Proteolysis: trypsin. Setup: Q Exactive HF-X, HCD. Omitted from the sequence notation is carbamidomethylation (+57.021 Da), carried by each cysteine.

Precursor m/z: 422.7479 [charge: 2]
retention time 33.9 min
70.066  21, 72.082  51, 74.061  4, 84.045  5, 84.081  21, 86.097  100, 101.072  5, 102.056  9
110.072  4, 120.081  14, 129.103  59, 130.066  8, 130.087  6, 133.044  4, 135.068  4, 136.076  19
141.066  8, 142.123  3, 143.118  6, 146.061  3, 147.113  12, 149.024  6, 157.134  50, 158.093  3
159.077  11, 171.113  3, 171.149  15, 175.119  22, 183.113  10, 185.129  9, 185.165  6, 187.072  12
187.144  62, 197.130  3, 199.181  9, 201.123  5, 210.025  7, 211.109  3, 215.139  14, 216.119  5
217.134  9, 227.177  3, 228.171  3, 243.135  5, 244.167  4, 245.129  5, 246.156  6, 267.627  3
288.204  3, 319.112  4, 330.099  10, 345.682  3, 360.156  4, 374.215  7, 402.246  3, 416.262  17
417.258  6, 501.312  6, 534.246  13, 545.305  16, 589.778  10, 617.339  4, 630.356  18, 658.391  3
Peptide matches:
#1 TIEVQVR (moderate, 65%)
#2 ISVEQIR (very low, 5%)
#3 none of these (very low, 30%)
Measured neutral mass: 843.481 Da
Peak identities under the best match:
| m/z | ion |
|---|---|
| 175.119 | y1 +R |
| 402.246 | y3 +QV |
| 501.312 | y4 +V |
| 630.356 | y5 +E |
| 215.139 | b2 +TI |
| 158.093 | y1-NH3 |
| 197.130 | b2-H2O |
| 74.061 | a1 |
| 187.144 | a2 |
| 72.082 | immonium V |
| 84.045 | immonium E-H2O |
| 86.097 | immonium L/I |
| 101.072 | immonium Q |
| 102.056 | immonium E |